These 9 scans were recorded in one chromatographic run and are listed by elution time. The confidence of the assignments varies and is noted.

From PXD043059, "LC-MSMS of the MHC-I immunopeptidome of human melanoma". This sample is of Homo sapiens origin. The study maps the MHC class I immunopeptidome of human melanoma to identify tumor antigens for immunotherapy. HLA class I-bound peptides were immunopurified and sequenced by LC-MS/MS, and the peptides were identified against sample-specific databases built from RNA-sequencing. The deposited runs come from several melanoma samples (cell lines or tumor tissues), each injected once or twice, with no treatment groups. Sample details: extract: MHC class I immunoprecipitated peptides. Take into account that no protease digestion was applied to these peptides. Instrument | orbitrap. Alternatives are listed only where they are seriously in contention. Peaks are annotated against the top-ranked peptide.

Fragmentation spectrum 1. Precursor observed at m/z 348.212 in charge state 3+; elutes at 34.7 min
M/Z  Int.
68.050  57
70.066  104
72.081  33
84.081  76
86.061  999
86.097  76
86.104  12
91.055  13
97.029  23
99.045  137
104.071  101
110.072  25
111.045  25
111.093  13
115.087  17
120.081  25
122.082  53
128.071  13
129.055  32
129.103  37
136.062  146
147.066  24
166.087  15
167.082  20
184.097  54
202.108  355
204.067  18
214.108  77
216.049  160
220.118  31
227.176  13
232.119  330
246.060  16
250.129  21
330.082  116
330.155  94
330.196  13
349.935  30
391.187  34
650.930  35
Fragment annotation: -
Peptide call: not identified

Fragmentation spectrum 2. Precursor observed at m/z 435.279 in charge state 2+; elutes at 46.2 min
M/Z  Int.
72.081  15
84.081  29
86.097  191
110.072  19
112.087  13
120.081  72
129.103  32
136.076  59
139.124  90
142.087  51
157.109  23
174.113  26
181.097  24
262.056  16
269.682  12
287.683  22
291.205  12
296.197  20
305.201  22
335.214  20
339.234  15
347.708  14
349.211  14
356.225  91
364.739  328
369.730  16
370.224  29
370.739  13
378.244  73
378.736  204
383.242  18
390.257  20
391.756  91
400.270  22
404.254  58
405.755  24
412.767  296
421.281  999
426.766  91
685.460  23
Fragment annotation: -
Peptide call: unknown

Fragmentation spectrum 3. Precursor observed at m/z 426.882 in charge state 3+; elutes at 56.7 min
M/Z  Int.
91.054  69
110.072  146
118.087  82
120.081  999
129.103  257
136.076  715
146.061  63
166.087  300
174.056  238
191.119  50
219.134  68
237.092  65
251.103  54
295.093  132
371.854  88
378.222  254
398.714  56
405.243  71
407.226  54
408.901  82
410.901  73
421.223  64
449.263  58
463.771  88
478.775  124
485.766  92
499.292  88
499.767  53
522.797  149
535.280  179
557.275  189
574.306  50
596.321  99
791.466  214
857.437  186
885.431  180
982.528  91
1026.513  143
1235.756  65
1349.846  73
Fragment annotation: -
Peptide call: no reliable match

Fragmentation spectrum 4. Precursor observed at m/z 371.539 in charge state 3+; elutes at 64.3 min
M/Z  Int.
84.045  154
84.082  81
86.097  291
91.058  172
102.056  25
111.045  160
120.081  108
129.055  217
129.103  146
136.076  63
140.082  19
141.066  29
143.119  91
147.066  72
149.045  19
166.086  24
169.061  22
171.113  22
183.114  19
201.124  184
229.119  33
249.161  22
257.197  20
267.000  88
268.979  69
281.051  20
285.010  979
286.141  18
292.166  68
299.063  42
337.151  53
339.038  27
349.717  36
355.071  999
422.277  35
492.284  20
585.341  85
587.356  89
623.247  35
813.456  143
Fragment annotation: 84.045: Imm-E-H2O; 84.082: Imm-K-NH3; 86.097: Imm-L/I; 102.056: a1; 120.081: Imm-F; 136.076: Imm-Y; 166.086: y1; 169.061: b2-H2O; 349.717: y5^2+; 422.277: y3; 492.284: y8^2+; 585.341: y4; 813.456: y6
Peptide call: EGLDIYKKF, confident, 99%
Modifications: none
Matched intensity: 23%
Bonds covered: 6 of 8
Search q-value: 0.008

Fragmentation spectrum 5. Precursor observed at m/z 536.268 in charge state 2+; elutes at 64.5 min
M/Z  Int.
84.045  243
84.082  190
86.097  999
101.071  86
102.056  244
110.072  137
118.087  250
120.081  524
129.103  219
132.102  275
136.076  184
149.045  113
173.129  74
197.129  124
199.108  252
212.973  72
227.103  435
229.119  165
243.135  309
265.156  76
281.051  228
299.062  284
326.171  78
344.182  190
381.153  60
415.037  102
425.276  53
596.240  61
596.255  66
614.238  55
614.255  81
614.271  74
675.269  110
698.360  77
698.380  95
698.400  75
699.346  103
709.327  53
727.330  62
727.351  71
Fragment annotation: -
Peptide call: no confident match

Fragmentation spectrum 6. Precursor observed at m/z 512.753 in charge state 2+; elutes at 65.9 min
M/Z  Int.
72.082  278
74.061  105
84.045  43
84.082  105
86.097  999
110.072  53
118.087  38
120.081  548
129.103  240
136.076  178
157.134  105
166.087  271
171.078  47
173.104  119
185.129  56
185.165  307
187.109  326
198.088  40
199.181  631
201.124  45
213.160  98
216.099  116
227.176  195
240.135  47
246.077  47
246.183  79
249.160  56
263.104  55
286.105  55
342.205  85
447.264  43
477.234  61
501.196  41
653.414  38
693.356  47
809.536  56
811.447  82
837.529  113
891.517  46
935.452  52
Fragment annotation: 74.061: Imm-T; 86.097: Imm-L/I; 120.081: Imm-F; 166.087: y1; 198.088: int(TN-H2O); 199.181: a2; 216.099: int(TN); 227.176: b2; 263.104: y2-NH3; 342.205: b3
Peptide call: LLDSTNTNF, tentative, 40%; else anything else, tentative, 60%

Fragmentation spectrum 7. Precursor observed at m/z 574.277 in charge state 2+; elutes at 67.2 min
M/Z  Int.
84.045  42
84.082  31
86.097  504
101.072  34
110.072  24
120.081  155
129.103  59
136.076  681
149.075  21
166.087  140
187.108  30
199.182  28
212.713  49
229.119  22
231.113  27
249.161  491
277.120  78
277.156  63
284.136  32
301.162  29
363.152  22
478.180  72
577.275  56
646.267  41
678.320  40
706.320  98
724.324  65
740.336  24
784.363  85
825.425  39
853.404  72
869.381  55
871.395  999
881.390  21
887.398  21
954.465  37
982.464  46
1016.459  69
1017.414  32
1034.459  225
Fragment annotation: 84.045: Imm-E-H2O; 86.097: Imm-L/I; 120.081: Imm-F; 136.076: Imm-Y; 166.087: y1; 249.161: a2; 277.120: y2-H2O; 277.156: b2; 301.162: int(SGR); 784.363: y6; 871.395: y7; 954.465: a8; 982.464: b8; 1034.459: y8
Peptide call: LYSGRFEEF, fairly confident, 95%
Modifications: none
Matched intensity: 77%
Bonds covered: 4 of 8
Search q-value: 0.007

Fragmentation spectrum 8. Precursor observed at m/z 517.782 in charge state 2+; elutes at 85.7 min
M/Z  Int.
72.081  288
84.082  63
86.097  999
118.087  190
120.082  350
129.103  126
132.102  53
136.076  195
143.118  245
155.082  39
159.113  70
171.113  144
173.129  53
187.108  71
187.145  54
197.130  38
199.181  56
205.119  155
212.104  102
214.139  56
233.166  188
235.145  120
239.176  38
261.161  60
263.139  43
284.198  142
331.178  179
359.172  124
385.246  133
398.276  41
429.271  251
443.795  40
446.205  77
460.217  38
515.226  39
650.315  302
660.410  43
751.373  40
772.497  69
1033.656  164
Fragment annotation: 72.081: Imm-V; 86.097: Imm-L/I; 118.087: y1; 120.082: Imm-F; 143.118: a2; 155.082: int(PG); 171.113: b2; 187.108: y2-H2O; 205.119: y2; 212.104: int(PGG); 284.198: b3; 359.172: int(PGGF); 385.246: b4; 446.205: int(PGGFS); 650.315: y7
Peptide call: GLITPGGFSSV, fairly confident, 90%
Modifications: none
Matched intensity: 61%
Bonds covered: 5 of 10
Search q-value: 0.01

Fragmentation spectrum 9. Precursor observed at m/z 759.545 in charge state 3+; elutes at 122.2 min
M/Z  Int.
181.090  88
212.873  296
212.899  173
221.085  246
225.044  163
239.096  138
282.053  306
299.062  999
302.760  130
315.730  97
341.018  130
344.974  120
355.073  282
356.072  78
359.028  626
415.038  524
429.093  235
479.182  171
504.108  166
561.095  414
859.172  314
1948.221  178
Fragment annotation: -
Peptide call: no confident match